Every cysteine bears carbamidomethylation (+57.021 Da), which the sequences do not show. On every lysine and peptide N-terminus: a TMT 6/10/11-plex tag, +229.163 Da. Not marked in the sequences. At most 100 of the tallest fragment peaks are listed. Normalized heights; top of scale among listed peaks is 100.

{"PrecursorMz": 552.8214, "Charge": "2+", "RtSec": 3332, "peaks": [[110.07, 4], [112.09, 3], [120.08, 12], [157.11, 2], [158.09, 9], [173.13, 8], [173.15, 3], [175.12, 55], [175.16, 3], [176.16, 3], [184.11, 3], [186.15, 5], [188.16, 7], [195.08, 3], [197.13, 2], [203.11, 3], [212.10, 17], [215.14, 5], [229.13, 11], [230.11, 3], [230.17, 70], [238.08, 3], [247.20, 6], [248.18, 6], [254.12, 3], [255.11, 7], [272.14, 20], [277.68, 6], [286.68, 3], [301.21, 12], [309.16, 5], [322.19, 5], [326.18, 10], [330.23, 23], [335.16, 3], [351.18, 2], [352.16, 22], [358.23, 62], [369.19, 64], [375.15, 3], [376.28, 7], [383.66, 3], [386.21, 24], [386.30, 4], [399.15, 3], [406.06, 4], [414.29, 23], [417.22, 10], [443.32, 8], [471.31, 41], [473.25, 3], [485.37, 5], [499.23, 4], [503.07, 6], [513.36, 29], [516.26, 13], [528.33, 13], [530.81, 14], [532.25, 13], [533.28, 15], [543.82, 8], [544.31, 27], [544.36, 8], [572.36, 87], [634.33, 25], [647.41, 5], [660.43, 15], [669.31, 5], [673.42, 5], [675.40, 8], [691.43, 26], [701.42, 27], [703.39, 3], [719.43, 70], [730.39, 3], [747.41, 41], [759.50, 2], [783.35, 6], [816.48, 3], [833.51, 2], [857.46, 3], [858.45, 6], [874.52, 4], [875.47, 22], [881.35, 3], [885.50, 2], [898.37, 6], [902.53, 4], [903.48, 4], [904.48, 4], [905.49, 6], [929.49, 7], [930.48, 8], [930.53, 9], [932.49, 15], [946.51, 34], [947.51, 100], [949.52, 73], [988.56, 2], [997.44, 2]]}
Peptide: QLTFPNR (99%)
Precursor mass error: -0.7 ppm | Order not shown by the fragments: none
Peaks accounted for: 112.09 = imm R-NH3 | 120.08 = imm F | 157.11 = y1-H2O | 158.09 = y1-NH3 | 175.12 = y1 | 184.11 = PN-CO internal | 197.13 = LT-H2O internal | 212.10 = PN internal | 215.14 = LT internal | 230.17 = tag ion | 272.14 = y2-NH3 | 309.16 = y5-NH3++ | 330.23 = a1 | 358.23 = b1 | 369.19 = y3-NH3 | 386.21 = y3 | 443.32 = a2 | 471.31 = b2 | 516.26 = y4-NH3 | 533.28 = y4 | 543.82 = prec-H2O++ | 544.31 = prec-NH3++ | 544.36 = a3 | 572.36 = b3 | 634.33 = y5 | 691.43 = a4 | 701.42 = b4-H2O | 719.43 = b4 | 730.39 = y6-NH3 | 747.41 = y6 | 816.48 = b5 | 902.53 = a6 | 930.53 = b6

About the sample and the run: The sample material stems from Mus musculus. Sample conditions: material: jejunal tissue. Digest: trypsin. Acquisition: HCD on Orbitrap Fusion Lumos.